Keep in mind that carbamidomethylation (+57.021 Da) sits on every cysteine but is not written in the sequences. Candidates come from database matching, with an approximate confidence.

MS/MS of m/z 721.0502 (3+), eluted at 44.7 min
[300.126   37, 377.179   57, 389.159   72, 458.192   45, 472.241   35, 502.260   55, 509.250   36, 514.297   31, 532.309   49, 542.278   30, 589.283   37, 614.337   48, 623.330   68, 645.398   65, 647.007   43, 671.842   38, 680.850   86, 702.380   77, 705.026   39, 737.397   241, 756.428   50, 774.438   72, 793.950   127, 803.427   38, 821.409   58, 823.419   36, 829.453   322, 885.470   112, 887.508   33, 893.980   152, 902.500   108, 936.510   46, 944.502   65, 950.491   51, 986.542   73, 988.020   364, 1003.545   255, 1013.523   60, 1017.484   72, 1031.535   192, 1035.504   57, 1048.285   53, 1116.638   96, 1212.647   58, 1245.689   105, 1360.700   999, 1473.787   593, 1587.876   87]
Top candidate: VSSTEALIDELTQELEQKK, probability 0.99
Modified residues: none | Calculated monoisotopic mass: 2160.1162 Da | Bond coverage: 14 of 18 | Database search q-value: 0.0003 | Precursor neutral mass: 2160.129 Da | Order taken from the database: A6-L7, E16-K19
Labelled peaks: 532.31 y4, 645.40 y5, 774.44 y6, 902.50 y7, 1003.55 y8, 1116.64 y9, 1245.69 y10, 1360.70 y11, 680.85 y11 2+, 1473.79 y12, 737.40 y12 2+, 829.45 y14 2+, 893.98 y15 2+, 944.50 y16 2+, 988.02 y17 2+, 1031.54 y18 2+, 514.30 y4-H2O, 756.43 y6-H2O, 885.47 y7-NH3, 614.34 y10-H2O 2+, 671.84 y11-H2O 2+, 472.24 internal ELTQ

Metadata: The sample was sourced from Arabidopsis thaliana. Sample details: strain: Col-0; time: 2.5 weeks growth; medium: soil, 16 hour photoperiod. The peptides result from digestion with trypsin. Acquisition was done on Q Exactive.